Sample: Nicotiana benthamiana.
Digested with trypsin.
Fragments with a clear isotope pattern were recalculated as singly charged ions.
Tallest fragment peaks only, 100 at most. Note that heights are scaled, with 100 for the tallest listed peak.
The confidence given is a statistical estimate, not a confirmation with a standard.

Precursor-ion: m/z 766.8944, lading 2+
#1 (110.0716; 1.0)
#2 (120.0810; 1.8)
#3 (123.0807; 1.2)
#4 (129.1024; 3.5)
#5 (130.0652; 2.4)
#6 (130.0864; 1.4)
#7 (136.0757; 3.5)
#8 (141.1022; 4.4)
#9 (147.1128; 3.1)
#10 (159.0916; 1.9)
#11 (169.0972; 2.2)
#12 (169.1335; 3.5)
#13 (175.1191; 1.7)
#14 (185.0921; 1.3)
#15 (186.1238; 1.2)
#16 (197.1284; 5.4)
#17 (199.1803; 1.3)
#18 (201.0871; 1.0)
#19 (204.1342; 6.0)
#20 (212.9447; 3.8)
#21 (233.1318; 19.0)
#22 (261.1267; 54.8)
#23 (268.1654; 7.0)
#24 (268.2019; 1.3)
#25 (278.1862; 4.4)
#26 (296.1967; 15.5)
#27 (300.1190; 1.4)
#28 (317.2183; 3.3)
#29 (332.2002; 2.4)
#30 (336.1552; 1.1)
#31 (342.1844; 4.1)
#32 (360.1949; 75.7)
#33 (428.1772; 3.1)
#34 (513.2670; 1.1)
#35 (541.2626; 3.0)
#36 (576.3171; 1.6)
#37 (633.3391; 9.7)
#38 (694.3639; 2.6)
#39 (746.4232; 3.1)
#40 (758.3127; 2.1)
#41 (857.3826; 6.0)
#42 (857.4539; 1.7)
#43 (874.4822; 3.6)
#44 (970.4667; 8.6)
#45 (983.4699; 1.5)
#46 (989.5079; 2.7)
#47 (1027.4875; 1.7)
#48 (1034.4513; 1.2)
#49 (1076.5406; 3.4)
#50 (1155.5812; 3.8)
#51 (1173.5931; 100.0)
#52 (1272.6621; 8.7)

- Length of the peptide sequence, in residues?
  Residues: 14.

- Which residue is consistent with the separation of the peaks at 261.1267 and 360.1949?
  The spacing of 99.0682 matches valine (V), whose residue mass is 99.0684.

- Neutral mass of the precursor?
  The value is 1531.774 Da, the product of (m/z − 1.00728) and 2.

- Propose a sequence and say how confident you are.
  M[Oxidation]LVPSDQIGC[Carbamidomethyl]VIGK
Assignment confidence: confident, 99%
Other possibilities: none found

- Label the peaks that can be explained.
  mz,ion
129.1024,y1-H2O
130.0864,y1-NH3
147.1128,y1
185.0921,internal PS
186.1238,y2-H2O
197.1284,b2-CH4SO
204.1342,y2
233.1318,a2
261.1267,b2
296.1967,b3-CH4SO
300.1190,internal PSD
317.2183,y3
332.2002,a3
342.1844,b3-H2O
360.1949,b3
428.1772,internal PSDQ
541.2626,internal PSDQI
576.3171,y5
633.3391,y6
746.4232,y7
857.4539,y8-NH3
874.4822,y8
989.5079,y9
1076.5406,y10
1155.5812,y11-H2O
1173.5931,y11
1272.6621,y12

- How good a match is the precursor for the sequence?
  The m/z should be 766.8942 in theory, so the error is +0.3 ppm.

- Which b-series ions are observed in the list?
  b2 and b3.

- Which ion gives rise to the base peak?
  The peak at m/z 1173.5931 is the ion y11, which here means the last 11 residues (PSDQIGCVIGK), charge 1+.

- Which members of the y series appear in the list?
  y1, y2, y3, y5, y6, y7, y8, y9, y10, y11 and y12.